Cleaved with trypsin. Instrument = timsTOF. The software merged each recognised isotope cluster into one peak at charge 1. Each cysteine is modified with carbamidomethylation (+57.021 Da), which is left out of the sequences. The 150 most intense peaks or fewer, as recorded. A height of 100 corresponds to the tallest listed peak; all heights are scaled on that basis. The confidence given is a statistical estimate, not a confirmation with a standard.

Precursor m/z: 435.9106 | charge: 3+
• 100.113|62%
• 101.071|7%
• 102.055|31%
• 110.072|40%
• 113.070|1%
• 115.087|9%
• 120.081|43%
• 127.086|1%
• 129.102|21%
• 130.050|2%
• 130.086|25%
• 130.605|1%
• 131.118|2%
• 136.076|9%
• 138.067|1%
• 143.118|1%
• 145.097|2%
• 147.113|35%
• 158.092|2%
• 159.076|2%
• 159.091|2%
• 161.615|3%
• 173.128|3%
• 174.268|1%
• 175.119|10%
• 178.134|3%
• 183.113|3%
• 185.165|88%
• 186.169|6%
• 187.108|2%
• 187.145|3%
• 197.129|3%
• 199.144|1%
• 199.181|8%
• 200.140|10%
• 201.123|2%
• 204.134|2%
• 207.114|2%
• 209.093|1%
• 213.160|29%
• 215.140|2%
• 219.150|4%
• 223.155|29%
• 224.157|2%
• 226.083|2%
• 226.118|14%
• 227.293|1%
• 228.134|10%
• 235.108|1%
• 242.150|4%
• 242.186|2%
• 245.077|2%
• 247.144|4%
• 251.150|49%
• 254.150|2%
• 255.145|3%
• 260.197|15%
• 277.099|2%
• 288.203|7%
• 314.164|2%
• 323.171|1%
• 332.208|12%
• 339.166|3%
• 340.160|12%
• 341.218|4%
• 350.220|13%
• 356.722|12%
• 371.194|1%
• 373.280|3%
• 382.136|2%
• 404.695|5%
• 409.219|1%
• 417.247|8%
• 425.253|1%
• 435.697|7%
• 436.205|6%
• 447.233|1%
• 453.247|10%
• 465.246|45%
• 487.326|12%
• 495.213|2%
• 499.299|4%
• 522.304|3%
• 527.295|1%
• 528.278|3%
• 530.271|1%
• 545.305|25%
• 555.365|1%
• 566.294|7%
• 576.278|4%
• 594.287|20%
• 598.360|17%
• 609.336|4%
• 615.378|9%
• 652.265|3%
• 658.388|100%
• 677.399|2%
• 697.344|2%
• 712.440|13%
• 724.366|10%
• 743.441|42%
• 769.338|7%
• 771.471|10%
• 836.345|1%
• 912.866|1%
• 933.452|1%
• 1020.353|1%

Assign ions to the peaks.
101.071 immonium Q, 102.055 immonium E, 110.072 immonium H, 129.102 y1-H2O, 130.086 y1-NH3, 147.113 y1, 187.145 y3++, 223.155 a2, 224.157 a2 iso1, 242.186 y2-H2O, 251.150 b2, 260.197 y2, 332.208 b3-H2O, 340.160 internal PQN, 341.218 internal NLI, 350.220 b3, 356.722 y6++, 373.280 y3, 447.233 b4-H2O, 453.247 internal PQNL, 465.246 b4, 487.326 y4, 566.294 a5, 576.278 b5-H2O, 594.287 b5, 598.360 y5-NH3, 615.378 y5, 712.440 y6, 933.452 b8

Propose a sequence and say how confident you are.
#1 HLVDEPQNLIK - 99%

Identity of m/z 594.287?
The ion b5 accounts for m/z 594.287: the first 5 residues (HLVDE), charge 1+.

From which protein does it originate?
Albumin (ALB, P02769, Bos taurus), residues 402 to 412.

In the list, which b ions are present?
b2, b3, b4, b5 and b8.